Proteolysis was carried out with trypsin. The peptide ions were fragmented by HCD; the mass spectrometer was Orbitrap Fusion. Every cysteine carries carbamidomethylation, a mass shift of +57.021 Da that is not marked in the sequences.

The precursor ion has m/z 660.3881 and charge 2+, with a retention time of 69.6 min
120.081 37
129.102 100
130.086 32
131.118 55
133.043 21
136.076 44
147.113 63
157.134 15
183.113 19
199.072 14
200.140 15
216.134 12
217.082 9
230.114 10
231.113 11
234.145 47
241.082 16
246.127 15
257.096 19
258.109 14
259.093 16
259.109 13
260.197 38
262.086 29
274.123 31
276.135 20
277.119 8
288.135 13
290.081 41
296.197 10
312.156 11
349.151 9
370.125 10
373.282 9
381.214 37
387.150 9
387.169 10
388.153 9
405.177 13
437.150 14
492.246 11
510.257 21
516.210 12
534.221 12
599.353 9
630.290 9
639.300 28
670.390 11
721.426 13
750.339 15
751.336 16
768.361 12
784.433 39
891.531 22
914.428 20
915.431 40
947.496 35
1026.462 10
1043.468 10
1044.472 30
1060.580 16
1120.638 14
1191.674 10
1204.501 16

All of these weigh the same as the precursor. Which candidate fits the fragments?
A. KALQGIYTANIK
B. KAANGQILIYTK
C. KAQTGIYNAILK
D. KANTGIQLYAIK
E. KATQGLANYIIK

Answer: E

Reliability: very high, 99%
Peak assignments: y1 147.113; y2 260.197; y3 373.282; y6 721.426; y8 891.531; y10 1120.638; y11 1191.674; b2 200.140; b6 599.353; b7 670.390; b8 784.433; b9 947.496; b10 1060.580; y1-H2O 129.102; y1-NH3 130.086; b2-NH3 183.113; internal-ANY 349.151; Y immonium 136.076
Further peaks fit a co-eluting peptide: ICEFQEEFSK, charge 2, m/z 658.80; its peaks: y2 234.145; b2 274.123; y3 381.214; y4 510.257; y5 639.300; y7 914.428; y8 1043.468